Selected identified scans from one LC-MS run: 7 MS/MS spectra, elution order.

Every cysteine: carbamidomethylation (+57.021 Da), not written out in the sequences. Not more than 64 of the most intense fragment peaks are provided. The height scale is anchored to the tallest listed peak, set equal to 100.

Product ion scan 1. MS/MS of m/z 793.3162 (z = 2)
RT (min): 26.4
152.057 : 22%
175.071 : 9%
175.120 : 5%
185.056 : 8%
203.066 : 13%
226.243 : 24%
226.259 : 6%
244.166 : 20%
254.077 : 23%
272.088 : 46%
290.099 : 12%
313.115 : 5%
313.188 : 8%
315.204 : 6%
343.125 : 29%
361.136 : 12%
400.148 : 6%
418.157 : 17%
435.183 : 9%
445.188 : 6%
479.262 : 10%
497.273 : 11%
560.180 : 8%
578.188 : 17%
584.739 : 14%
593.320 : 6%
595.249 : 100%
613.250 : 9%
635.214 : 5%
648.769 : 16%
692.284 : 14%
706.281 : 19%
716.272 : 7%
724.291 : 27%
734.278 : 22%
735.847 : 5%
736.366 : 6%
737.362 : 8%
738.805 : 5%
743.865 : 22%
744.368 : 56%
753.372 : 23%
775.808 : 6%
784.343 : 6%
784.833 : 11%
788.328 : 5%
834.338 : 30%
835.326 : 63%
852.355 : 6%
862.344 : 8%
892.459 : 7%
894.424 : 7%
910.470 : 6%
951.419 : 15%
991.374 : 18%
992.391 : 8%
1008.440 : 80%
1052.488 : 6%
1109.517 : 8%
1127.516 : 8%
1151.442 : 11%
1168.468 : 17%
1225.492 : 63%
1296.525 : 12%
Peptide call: DSSAGCGVQEPSS[Phospho]PK [0.95]
Fragment annotation: 175.071 [a2]; 185.056 [b2-H2O]; 203.066 [b2]; 244.166 [y2]; 272.088 [b3-H2O]; 290.099 [b3]; 313.188 [y3-H3PO4]; 343.125 [b4-H2O]; 361.136 [b4]; 400.148 [b5-H2O]; 418.157 [b5]; 445.188 [CGVQ internal]; 497.273 [y5-H3PO4]; 560.180 [b6-H2O]; 578.188 [b6]; 584.739 [y10++]; 595.249 [y5]; 613.250 [y11++]; 635.214 [b7]; 648.769 [y12++]; 692.284 [y13++]; 706.281 [y6-H2O]; 716.272 [b8-H2O]; 724.291 [y6]; 734.278 [b8]; 834.338 [y7-H2O]; 835.326 [y7-NH3]; 852.355 [y7]; 862.344 [b9]; 910.470 [y9-H3PO4]; 951.419 [y8]; 991.374 [b10]; 1008.440 [y9]; 1127.516 [y11-H3PO4]; 1151.442 [y10-NH3]; 1168.468 [y10]; 1225.492 [y11]; 1296.525 [y12]

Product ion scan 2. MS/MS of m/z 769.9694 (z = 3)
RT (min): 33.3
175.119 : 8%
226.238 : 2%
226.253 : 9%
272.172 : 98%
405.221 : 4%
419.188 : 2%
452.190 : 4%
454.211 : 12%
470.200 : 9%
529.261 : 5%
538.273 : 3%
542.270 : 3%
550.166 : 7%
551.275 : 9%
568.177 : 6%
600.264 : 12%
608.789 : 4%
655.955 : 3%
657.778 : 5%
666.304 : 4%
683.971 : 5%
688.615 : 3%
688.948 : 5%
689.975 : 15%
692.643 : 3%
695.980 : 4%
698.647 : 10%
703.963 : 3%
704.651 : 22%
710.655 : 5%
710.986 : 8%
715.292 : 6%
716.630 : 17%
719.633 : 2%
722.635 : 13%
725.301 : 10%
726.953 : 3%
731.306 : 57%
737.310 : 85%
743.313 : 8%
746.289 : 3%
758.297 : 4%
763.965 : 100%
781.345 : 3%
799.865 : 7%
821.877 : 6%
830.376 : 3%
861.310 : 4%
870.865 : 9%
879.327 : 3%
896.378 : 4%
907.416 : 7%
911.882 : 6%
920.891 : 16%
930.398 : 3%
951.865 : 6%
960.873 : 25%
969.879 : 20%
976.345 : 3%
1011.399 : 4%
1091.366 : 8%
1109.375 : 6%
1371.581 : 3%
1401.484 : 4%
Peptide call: EDRS[Phospho]PVDDDYEPNRTS[Phospho]PR [0.90]
Fragment annotation: 175.119 [y1]; 272.172 [y2]; 405.221 [y7-H3PO4++]; 454.211 [y7++]; 470.200 [b4-H3PO4]; 550.166 [b4-H2O]; 551.275 [y9-H3PO4++]; 568.177 [b4]; 600.264 [y9++]; 608.789 [y10-H3PO4++]; 657.778 [y10++]; 666.304 [y11-H3PO4++]; 688.615 [y16+++]; 688.948 [y16+++ isotope]; 715.292 [y11++]; 726.953 [y17+++]; 737.310 [p-H3PO4+++]; 746.289 [b6-H2O]; 763.965 [p-H2O+++]; 781.345 [b7-H3PO4]; 821.877 [y14-H3PO4++]; 861.310 [b7-H2O]; 870.865 [y14++]; 879.327 [b7]; 896.378 [b8-H3PO4]; 907.416 [y7]; 969.879 [b16-H3PO4++]; 976.345 [b8-H2O]; 1011.399 [b9-H3PO4]; 1091.366 [b9-H2O]; 1109.375 [b9]; 1401.484 [b11]

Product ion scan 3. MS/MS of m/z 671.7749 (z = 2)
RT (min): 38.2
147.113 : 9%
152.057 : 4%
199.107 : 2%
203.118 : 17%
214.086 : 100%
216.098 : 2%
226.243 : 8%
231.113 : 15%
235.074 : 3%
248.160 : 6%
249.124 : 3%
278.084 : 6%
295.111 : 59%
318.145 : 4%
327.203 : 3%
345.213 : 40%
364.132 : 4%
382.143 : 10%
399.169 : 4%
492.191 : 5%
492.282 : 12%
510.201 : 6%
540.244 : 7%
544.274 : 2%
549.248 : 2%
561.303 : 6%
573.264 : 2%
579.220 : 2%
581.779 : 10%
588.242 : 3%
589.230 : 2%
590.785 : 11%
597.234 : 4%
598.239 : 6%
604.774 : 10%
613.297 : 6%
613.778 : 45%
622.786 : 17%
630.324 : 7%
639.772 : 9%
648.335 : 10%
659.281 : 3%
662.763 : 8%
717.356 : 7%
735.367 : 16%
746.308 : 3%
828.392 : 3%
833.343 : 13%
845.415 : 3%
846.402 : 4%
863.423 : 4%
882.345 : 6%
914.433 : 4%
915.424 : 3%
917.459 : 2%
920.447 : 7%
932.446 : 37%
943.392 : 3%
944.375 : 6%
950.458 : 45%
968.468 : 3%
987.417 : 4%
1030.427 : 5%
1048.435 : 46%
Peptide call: FM[Oxidation]SQSSS[Phospho]FPTK [0.95]
Fragment annotation: 147.113 [y1]; 199.107 [PT internal]; 216.098 [SQ internal]; 231.113 [b2-CH4SO]; 235.074 [M[Oxidation]S internal]; 248.160 [y2]; 295.111 [b2]; 318.145 [b3-CH4SO]; 327.203 [y3-H2O]; 345.213 [y3]; 364.132 [b3-H2O]; 382.143 [b3]; 492.191 [b4-H2O]; 492.282 [y4]; 510.201 [b4]; 549.248 [y10-H3PO4++]; 561.303 [y5-H3PO4]; 579.220 [b5-H2O]; 589.230 [y10-H2O++]; 597.234 [b5]; 598.239 [y10++]; 622.786 [p-H3PO4++]; 639.772 [p-CH4SO++]; 648.335 [y6-H3PO4]; 659.281 [y5]; 662.763 [p-H2O++]; 735.367 [y7-H3PO4]; 746.308 [y6]; 833.343 [y7]; 863.423 [y8-H3PO4]; 943.392 [y8-H2O]; 944.375 [y8-NH3]; 950.458 [y9-H3PO4]; 1030.427 [y9-H2O]; 1048.435 [y9]

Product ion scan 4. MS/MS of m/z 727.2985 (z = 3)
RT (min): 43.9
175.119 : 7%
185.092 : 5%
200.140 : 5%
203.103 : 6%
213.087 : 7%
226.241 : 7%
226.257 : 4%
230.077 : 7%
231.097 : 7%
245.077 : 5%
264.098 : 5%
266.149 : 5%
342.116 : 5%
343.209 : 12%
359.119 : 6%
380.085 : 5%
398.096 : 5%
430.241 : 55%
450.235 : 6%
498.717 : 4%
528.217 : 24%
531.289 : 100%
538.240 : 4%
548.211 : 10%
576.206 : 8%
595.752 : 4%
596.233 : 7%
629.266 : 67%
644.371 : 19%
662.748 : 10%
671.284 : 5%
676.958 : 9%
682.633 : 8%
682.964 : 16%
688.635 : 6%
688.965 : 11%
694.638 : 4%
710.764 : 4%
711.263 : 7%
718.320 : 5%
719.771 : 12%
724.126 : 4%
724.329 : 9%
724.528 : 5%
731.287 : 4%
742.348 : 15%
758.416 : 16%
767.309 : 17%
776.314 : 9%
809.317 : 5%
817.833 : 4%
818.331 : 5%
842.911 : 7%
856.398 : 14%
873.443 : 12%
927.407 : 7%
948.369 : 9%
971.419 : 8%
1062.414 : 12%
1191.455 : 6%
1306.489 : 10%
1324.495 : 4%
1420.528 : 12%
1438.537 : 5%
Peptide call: ETS[Phospho]PVKDENEDNLTSVS[Phospho]R [0.95]
Fragment annotation: 175.119 [y1]; 203.103 [a2]; 213.087 [b2-H2O]; 230.077 [DN internal]; 231.097 [b2]; 245.077 [DE internal]; 266.149 [y5-H3PO4++]; 342.116 [y2]; 343.209 [y3-H3PO4]; 359.119 [DEN internal]; 380.085 [b3-H2O]; 398.096 [b3]; 430.241 [y4-H3PO4]; 528.217 [y4]; 531.289 [y5-H3PO4]; 576.206 [b5-H2O]; 596.233 [b10-H2O++]; 629.266 [y5]; 644.371 [y6-H3PO4]; 662.748 [b11++]; 694.638 [p-H3PO4+++]; 710.764 [b12-H2O++]; 711.263 [b12-NH3++]; 719.771 [b12++]; 742.348 [y6]; 758.416 [y7-H3PO4]; 767.309 [b13-H2O++]; 776.314 [b13++]; 817.833 [b14-H2O++]; 818.331 [b14-NH3++]; 842.911 [y15-H3PO4++]; 856.398 [y7]; 873.443 [y8-H3PO4]; 948.369 [b8-H2O]; 971.419 [y8]; 1062.414 [b9-H2O]; 1191.455 [b10-H2O]; 1306.489 [b11-H2O]; 1324.495 [b11]; 1420.528 [b12-H2O]; 1438.537 [b12]

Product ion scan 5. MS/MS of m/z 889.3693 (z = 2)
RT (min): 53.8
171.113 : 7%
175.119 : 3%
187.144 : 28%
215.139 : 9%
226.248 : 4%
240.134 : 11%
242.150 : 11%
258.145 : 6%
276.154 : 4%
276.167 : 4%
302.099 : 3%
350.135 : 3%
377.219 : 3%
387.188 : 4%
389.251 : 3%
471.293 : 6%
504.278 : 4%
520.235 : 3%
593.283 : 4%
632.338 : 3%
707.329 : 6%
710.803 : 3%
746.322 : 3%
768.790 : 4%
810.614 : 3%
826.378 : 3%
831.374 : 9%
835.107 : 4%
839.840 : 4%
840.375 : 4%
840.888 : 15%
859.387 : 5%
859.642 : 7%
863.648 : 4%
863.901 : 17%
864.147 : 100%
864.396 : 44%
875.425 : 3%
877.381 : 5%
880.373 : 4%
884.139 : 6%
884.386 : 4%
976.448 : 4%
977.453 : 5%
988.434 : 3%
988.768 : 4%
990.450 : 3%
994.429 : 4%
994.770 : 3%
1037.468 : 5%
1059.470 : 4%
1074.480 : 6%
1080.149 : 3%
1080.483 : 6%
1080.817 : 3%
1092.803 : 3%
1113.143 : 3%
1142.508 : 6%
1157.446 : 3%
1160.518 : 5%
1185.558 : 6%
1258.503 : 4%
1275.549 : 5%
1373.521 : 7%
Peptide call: GLAYDTS[Phospho]DDQQDITR [0.98]
Fragment annotation: 171.113 [b2]; 175.119 [y1]; 242.150 [b3]; 276.167 [y2]; 389.251 [y3]; 504.278 [y4]; 520.235 [b5]; 632.338 [y5]; 768.790 [y12++]; 840.375 [p-H3PO4++]; 875.425 [y7]; 990.450 [y8]; 1059.470 [y9-H3PO4]; 1157.446 [y9]; 1160.518 [y10-H3PO4]; 1258.503 [y10]; 1275.549 [y11-H3PO4]; 1373.521 [y11]

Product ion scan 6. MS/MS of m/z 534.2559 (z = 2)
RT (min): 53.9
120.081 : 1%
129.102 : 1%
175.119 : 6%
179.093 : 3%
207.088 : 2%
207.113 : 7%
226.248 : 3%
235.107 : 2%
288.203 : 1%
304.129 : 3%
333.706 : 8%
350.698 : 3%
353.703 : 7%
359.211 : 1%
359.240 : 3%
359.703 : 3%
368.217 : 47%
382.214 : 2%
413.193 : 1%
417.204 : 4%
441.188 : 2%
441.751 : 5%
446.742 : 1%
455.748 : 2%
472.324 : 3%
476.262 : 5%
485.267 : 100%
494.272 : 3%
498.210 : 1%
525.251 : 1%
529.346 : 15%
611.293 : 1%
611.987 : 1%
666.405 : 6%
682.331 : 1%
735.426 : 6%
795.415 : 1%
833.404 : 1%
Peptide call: SFS[Phospho]HGLALR [0.99]
Fragment annotation: 120.081 [imm F]; 175.119 [y1]; 207.113 [a2]; 235.107 [b2]; 288.203 [y2]; 304.129 [b3-H3PO4]; 333.706 [y6++]; 359.240 [y3]; 368.217 [y7-H3PO4++]; 417.204 [y7++]; 441.188 [b4-H3PO4]; 441.751 [y8-H3PO4++]; 472.324 [y4]; 485.267 [p-H3PO4++]; 498.210 [b5-H3PO4]; 525.251 [p-H2O++]; 529.346 [y5]; 611.293 [b6-H3PO4]; 666.405 [y6]; 682.331 [b7-H3PO4]; 735.426 [y7-H3PO4]; 795.415 [b8-H3PO4]; 833.404 [y7]

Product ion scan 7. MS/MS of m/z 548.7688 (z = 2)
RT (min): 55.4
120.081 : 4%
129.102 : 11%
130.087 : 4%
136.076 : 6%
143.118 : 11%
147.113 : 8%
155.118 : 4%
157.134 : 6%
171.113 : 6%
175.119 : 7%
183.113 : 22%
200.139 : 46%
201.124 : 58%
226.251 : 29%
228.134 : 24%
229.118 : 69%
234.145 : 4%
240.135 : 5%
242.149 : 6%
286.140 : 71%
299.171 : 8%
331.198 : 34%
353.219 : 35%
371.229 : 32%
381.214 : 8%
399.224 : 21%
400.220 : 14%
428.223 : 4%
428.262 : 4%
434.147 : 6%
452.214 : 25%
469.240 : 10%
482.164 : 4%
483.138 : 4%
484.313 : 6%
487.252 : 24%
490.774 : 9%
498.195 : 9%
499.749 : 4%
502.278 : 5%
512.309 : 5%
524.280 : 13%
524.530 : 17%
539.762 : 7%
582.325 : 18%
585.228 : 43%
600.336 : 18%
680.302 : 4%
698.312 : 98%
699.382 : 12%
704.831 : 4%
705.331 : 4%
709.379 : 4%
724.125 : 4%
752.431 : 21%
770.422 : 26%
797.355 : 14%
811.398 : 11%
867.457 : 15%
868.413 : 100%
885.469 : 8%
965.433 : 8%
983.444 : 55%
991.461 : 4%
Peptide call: LDGLLSS[Phospho]PSK [0.99]
Fragment annotation: 129.102 [y1-H2O]; 130.087 [y1-NH3]; 143.118 [GL-CO internal]; 147.113 [y1]; 171.113 [GL internal]; 201.124 [a2]; 229.118 [b2]; 234.145 [y2]; 286.140 [b3]; 331.198 [y3]; 371.229 [a4]; 381.214 [b4-H2O]; 399.224 [b4]; 400.220 [y4-H3PO4]; 484.313 [a5]; 487.252 [y5-H3PO4]; 498.195 [y4]; 512.309 [b5]; 539.762 [p-H2O++]; 585.228 [y5]; 600.336 [y6-H3PO4]; 680.302 [y6-H2O]; 698.312 [y6]; 811.398 [y7]; 868.413 [y8]; 885.469 [y9-H3PO4]; 965.433 [y9-H2O]; 983.444 [y9]

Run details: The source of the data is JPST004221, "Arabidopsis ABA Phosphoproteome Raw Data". The sample was prepared from Arabidopsis thaliana. Recorded for this sample: strain: Col-0; genotype: wild type; material: shoot; treatment: abscisic acid (ABA); dose: 50 µM; time: 90 min; extract: phosphopeptide enrichment (HAMMOC). The peptides result from digestion with trypsin. MS/MS on Q Exactive, fragmentation by HCD.